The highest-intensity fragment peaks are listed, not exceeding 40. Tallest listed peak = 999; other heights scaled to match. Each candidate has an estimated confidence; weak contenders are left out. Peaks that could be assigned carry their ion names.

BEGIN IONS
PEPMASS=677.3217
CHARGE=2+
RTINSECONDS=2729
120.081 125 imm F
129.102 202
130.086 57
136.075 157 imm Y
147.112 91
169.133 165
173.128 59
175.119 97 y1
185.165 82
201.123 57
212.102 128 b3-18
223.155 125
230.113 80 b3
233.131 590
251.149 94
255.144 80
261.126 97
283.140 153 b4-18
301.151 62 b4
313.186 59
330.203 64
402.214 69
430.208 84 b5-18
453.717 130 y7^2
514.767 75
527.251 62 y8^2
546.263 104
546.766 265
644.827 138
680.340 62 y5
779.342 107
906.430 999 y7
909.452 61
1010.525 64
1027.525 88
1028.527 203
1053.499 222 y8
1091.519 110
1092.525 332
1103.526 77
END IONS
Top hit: AGTAFPENEVYR 90%
Modifications: none
Chemical formula: C60H88N16O20
Explained intensity: 40%
Backbone bonds with an ion: 5 of 11
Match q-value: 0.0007
Observed mass: 1352.629 Da

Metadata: For digestion, trypsin was used. Precursor fragmentation: HCD.